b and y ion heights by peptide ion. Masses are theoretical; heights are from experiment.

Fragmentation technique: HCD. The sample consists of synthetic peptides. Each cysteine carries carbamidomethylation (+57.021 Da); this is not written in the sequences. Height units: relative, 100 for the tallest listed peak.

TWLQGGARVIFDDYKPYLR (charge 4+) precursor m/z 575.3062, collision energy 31
{175.12, 4} y1
{274.66, 4} y4 2+
{288.13, 31} b2
{338.71, 4} y5 2+
{401.22, 3} b3
{420.24, 13} y6 2+
{451.27, 2} y3
{477.76, 5} y7 2+
{548.32, 46} y4
{590.65, 10} y15 3+
{608.80, 2} y9 2+
{633.34, 31} y16 3+
{665.35, 6} y10 2+
{671.03, 100} y17 3+
{676.41, 4} y5
{733.06, 5} y18 3+
{839.48, 3} y6
{856.96, 2} y14 2+
{885.47, 30} y15 2+
{949.50, 9} y16 2+
{954.50, 2} y7
{1069.53, 2} y8

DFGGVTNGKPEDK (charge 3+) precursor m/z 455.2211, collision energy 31
{147.11, 33} y1
{262.14, 36} y2
{263.10, 24} b2
{320.12, 6} b3
{377.15, 3} b4
{394.20, 12} y7 2+
{444.72, 52} y8 2+
{488.24, 100} y4
{494.26, 15} y9 2+
{522.77, 12} y10 2+
{551.28, 61} y11 2+
{609.28, 42} b12 2+
{616.33, 12} y5
{673.35, 39} y6
{787.39, 39} y7
{888.44, 52} y8

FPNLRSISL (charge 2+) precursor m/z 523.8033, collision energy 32
{132.10, 17} y1
{219.13, 33} y2
{245.13, 9} b2
{358.20, 2} b6 2+
{359.17, 2} b3
{414.74, 3} b7 2+
{450.27, 100} y8 2+
{458.26, 3} b8 2+
{575.35, 12} y5
{628.36, 3} b5
{688.44, 22} y6
{715.39, 7} b6
{802.48, 89} y7
{828.47, 12} b7
{899.53, 54} y8
{915.50, 6} b8